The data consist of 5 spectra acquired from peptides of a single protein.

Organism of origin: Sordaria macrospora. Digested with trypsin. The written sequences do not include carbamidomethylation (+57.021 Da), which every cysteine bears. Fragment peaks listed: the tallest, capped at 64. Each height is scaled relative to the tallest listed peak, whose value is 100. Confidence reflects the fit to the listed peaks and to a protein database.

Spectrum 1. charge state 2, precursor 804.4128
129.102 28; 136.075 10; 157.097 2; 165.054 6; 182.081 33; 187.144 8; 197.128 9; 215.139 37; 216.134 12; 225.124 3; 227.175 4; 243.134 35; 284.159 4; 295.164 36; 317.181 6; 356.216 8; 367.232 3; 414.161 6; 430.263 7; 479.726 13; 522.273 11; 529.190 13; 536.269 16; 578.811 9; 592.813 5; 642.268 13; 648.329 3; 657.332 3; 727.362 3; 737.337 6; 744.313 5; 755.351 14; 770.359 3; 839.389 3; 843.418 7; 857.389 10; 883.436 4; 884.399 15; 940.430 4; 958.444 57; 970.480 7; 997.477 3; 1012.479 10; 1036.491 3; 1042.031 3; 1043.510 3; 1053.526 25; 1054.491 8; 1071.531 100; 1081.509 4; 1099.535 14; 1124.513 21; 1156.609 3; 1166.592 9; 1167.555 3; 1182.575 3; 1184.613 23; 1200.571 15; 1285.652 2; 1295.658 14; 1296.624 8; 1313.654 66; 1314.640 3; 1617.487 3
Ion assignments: y1+ at 182.081, y2+ at 295.164, y9+ at 1081.509, b2+ at 215.139, b4+ at 430.263, b8+ at 843.418, b9+ at 958.444, b9++ at 479.726, b10+ at 1071.531, b10++ at 536.269, b11+ at 1184.613, b11++ at 592.813, b12+ at 1313.654, b12++ at 657.332, b2-H2O+ at 197.128, b3-H2O+ at 284.159, b9-H2O+ at 940.430, b10-H2O+ at 1053.526, b11-H2O+ at 1166.592, b12-NH3+ at 1296.624, b12-H2O++ at 648.329, a2+ at 187.144, internal SK at 216.134, internal LE-H2O at 225.124, internal LL at 227.175, internal LE at 243.134, internal TSK at 317.181, internal LLE at 356.216, internal PSND at 414.161, internal PSNDD at 529.190, internal PSNDDL at 642.268, Imm-Y at 136.075
Ranked matches:
1. LTSKPSNDDLLEIY, 99%

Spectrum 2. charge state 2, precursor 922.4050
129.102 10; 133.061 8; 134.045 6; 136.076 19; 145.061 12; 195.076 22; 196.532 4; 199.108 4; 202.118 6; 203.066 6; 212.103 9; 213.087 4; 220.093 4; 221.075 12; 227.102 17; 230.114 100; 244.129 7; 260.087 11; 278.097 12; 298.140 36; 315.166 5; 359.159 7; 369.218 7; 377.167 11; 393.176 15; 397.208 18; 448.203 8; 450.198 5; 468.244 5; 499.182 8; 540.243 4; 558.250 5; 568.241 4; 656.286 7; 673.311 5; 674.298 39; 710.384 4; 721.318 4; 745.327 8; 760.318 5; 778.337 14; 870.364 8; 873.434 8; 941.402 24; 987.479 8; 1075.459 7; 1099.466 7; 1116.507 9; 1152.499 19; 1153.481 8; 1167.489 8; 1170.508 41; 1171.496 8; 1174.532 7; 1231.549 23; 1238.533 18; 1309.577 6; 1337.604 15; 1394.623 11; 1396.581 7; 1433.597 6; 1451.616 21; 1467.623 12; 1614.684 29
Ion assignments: y1+ at 134.045, y2+ at 221.075, y3+ at 278.097, y4+ at 377.167, y5+ at 448.203, y7+ at 674.298, y8+ at 745.327, y9+ at 873.434, y10+ at 987.479, y11+ at 1116.507, y12+ at 1231.549, y13+ at 1394.623, y14+ at 1451.616, y15+ at 1614.684, b2+ at 230.114, b3+ at 393.176, b4+ at 450.198, b9+ at 1099.466, b10+ at 1170.508, b12+ at 1396.581, b13+ at 1467.623, y2-H2O+ at 203.066, y3-H2O+ at 260.087, y4-H2O+ at 359.159, y7-H2O+ at 656.286, y14-H2O+ at 1433.597, b2-H2O+ at 212.103, b2-NH3+ at 213.087, b10-H2O+ at 1152.499, b10-NH3+ at 1153.481, a2+ at 202.118, internal GS at 145.061, internal PE-CO at 199.108, internal PE at 227.102, internal VGS at 244.129, internal APE at 298.140, internal AVGS at 315.166, internal PEAV at 397.208, internal YGYD at 499.182, Imm-Y at 136.076
Ranked matches:
1. TQYGYDENKAPEAVGSN(+0.98), 99%

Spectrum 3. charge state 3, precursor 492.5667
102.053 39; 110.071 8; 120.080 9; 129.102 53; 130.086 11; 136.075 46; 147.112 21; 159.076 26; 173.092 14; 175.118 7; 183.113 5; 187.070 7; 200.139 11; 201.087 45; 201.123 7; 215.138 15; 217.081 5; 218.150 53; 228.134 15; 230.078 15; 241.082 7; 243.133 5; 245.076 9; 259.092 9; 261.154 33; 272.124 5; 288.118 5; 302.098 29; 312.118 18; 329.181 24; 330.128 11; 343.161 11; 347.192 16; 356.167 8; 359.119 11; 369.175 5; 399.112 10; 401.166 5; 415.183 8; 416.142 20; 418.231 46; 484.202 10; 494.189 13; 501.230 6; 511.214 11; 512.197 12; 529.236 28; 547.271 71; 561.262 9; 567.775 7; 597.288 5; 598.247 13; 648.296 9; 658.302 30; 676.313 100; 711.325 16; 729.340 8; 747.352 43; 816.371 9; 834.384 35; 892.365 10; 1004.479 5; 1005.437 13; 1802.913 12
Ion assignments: y1+ at 147.112, y2+ at 218.150, y3+ at 347.192, y4+ at 418.231, y5+ at 547.271, y6+ at 676.313, y7+ at 747.352, y8+ at 834.384, y10+ at 1004.479, b2+ at 228.134, b3+ at 343.161, b7+ at 729.340, y1-H2O+ at 129.102, y1-NH3+ at 130.086, y2-NH3+ at 201.123, y3-H2O+ at 329.181, y6-H2O+ at 658.302, y8-H2O+ at 816.371, b5-H2O+ at 511.214, b5-NH3+ at 512.197, b7-H2O+ at 711.325, a2+ at 200.139, internal SA at 159.076, internal AE-CO at 173.092, internal EG at 187.070, internal AE at 201.087, internal DE-CO at 217.081, internal ND at 230.078, internal EE-H2O at 241.082, internal DE at 245.076, internal EE at 259.092, internal AQ(+0.98)A at 272.124, internal SAE at 288.118, internal DEG at 302.098, internal AEE-H2O at 312.118, internal AEE at 330.128, internal NDE at 359.119, internal AEEA at 401.166, internal DEGL at 415.183, internal NDEG at 416.142, Imm-E at 102.053
Ranked matches:
1. INDEGLSAEEAQ(+0.98)AK, 99%

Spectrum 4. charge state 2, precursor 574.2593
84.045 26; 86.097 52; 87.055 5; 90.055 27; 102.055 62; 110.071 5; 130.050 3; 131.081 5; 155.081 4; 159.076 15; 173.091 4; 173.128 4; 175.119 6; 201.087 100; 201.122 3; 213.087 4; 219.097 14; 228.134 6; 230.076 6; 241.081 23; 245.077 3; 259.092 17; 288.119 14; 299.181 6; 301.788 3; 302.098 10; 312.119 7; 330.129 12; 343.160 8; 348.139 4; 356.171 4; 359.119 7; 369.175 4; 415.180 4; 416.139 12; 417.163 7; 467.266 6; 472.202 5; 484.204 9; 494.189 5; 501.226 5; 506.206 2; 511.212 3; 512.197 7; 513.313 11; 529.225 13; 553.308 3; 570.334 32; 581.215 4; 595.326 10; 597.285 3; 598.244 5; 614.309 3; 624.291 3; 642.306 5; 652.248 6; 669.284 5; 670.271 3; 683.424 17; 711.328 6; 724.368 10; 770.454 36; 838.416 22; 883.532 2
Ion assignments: y1+ at 90.055, y2+ at 219.097, y3+ at 348.139, y5+ at 506.206, b2+ at 228.134, b3+ at 343.160, b4+ at 472.202, b5+ at 529.225, b6+ at 642.306, y2-H2O+ at 201.087, y3-H2O+ at 330.129, b5-H2O+ at 511.212, b5-NH3+ at 512.197, b6-H2O+ at 624.291, b7-H2O+ at 711.328, a5+ at 501.226, a6+ at 614.309, internal SAE at 288.119, internal DEG at 302.098, internal NDE at 359.119, internal DEGL at 415.180, internal NDEG at 416.139, internal SAEE at 417.163, Imm-E-H2O at 84.045, Imm-L/I at 86.097, Imm-N at 87.055, Imm-E at 102.055
Ranked matches:
1. INDEGLSAEEA, 99%

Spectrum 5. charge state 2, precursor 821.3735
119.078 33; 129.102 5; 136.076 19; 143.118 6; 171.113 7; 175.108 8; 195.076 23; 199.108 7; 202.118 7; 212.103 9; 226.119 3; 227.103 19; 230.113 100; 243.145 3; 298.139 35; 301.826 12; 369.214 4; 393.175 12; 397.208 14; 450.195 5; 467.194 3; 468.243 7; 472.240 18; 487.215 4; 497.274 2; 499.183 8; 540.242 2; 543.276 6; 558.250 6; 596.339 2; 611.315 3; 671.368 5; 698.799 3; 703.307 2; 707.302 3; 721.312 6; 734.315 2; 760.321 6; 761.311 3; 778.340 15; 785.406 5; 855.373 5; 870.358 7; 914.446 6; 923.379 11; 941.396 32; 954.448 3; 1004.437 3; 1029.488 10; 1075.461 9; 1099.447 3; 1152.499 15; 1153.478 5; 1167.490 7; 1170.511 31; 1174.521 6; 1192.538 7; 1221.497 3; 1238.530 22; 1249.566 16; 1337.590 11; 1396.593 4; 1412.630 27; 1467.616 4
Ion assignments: y2+ at 175.108, y5+ at 472.240, y6+ at 543.276, y7+ at 671.368, y8+ at 785.406, y9+ at 914.446, y10+ at 1029.488, y11+ at 1192.538, y12+ at 1249.566, y13+ at 1412.630, b2+ at 230.113, b3+ at 393.175, b4+ at 450.195, b9+ at 1099.447, b10+ at 1170.511, b12+ at 1396.593, b12++ at 698.799, b13+ at 1467.616, b13++ at 734.315, y11-H2O+ at 1174.521, b2-H2O+ at 212.103, b10-H2O+ at 1152.499, b10-NH3+ at 1153.478, a2+ at 202.118, internal AV-CO at 143.118, internal AV at 171.113, internal PE-CO at 199.108, internal PE at 227.103, internal NK at 243.145, internal APE at 298.139, internal PEAV at 397.208, internal DENK at 487.215, internal YGYD at 499.183, Imm-Y at 136.076
Ranked matches:
1. TQYGYDENKAPEAVG, 99%

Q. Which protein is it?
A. ACB domain-containing protein (SMACR_01001, A0A8S8ZKQ8).

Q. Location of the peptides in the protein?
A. LTSKPSNDDLLEIY (15-28), INDEGLSAEEA (62-72), INDEGLSAEEAQAK (62-75), TQYGYDENKAPEAVG (85-99), TQYGYDENKAPEAVGSN (85-101).

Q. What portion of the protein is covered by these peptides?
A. The coverage comes to 45 of 101 residues, or 45%.